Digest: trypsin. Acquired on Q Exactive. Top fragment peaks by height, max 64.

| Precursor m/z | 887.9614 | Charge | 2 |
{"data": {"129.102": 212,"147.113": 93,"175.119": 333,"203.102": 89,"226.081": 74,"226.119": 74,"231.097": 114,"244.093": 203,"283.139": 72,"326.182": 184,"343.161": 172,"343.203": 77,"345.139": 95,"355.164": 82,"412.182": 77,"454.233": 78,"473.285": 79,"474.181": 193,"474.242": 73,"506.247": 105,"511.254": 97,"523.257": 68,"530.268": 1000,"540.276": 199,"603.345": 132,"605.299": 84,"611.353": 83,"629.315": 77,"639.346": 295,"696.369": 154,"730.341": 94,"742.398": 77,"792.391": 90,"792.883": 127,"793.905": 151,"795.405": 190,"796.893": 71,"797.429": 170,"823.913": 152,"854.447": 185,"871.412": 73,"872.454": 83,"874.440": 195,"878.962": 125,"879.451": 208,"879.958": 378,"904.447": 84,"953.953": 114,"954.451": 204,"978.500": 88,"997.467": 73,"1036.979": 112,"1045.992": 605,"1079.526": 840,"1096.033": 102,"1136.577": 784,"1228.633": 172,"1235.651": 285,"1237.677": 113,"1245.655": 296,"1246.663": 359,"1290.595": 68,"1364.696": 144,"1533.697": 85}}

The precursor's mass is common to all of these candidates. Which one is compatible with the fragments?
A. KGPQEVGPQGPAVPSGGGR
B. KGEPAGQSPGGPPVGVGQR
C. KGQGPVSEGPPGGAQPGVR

It's A: KGPQEVGPQGPAVPSGGGR. Matching the b and y ions to the spectrum gives 14 for A, 5 for B and 3 for C.

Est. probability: 0.99
Peak identities: [(175.119, "y1"), (530.268, "y6"), (797.429, "y9"), (854.447, "y10"), (1136.577, "y13"), (1235.651, "y14"), (1364.696, "y15"), (795.405, "y17^2+"), (823.913, "y18^2+"), (540.276, "b5"), (639.346, "b6"), (696.369, "b7"), (978.500, "b10"), (1245.655, "b13"), (523.257, "b5-NH3"), (904.447, "b9-NH3"), (1228.633, "b13-NH3"), (792.391, "b18-NH3^2+"), (611.353, "a6"), (878.962, "precursor-H2O^2+"), (879.451, "precursor-NH3^2+"), (226.119, "internal PQ"), (283.139, "internal GPQ"), (355.164, "internal PQE"), (412.182, "internal GPQE"), (454.233, "internal PQEV"), (511.254, "internal PQEVG"), (879.958, "precursor-NH3^2+ isotope"), (1246.663, "b13 isotope")]